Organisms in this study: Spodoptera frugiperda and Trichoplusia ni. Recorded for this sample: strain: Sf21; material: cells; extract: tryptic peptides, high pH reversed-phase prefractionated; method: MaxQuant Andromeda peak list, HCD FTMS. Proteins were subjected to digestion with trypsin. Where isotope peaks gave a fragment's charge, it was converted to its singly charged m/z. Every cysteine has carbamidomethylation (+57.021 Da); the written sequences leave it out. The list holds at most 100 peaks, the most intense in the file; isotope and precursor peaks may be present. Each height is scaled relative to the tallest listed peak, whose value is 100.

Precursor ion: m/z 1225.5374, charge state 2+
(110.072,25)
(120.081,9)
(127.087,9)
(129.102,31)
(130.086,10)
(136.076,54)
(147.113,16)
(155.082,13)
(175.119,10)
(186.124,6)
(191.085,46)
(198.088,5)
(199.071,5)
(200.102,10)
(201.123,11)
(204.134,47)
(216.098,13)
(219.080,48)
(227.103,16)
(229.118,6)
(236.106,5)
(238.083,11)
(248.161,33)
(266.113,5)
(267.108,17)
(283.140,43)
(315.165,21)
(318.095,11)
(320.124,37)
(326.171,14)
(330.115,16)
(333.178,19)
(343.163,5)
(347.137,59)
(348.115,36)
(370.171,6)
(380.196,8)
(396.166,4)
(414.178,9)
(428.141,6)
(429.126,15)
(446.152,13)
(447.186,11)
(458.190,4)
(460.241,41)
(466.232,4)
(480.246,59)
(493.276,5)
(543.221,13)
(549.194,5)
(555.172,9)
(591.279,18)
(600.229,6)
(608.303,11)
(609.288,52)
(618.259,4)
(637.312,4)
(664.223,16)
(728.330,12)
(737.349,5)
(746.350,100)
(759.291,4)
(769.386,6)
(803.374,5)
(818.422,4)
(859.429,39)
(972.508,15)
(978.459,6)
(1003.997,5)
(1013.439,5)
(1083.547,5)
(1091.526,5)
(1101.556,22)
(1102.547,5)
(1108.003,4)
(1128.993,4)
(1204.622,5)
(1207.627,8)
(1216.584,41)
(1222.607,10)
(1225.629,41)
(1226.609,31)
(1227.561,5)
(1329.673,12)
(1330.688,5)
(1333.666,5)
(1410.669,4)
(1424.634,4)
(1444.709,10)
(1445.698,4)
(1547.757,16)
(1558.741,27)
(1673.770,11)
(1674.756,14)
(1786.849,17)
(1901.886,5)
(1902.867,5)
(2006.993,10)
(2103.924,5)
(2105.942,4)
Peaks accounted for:
mz,ion
147.113,y1
204.134,y2
333.178,y3
480.246,y4
609.288,y5
746.350,y6
859.429,y7
972.508,y8
1101.556,y9
1216.584,y10
1329.673,y11
1444.709,y12
1558.741,y13
1673.770,y14
1786.849,y15
1901.886,y16
2103.924,y18
219.080,b2
347.137,b3
549.194,b5
664.223,b6
129.102,y1-H2O
130.086,y1-NH3
186.124,y2-H2O
315.165,y3-H2O
591.279,y5-H2O
728.330,y6-H2O
1083.547,y9-H2O
1108.003,y19-NH3^2
155.082,b2-CH4SO
283.140,b3-CH4SO
330.115,b3-NH3
370.171,b4-CH4SO
600.229,b6-CH4SO
759.291,b7-H2O
191.085,a2
198.088,internal QS-H2O
200.102,internal AQ
201.123,internal DL-CO
216.098,internal QS
229.118,internal DL
267.108,internal HE
318.095,internal SDD
343.163,internal LDN
380.196,internal LHE
396.166,internal HEF-H2O
414.178,internal HEF
446.152,internal QSDD
458.190,internal DLDN
493.276,internal ELLH
543.221,internal HEFE
110.072,immonium H
120.081,immonium F
1330.688,y11 M+1
Call: M(ox)AQSDDLDNDIDELLHEFEGK
Match probability: 0.99
Mass error: +0.5 ppm | Bonds covered: 18 of 20 | Observed mass: 2449.060 Da | Stretches of unproven order: M1-A2, S4-D5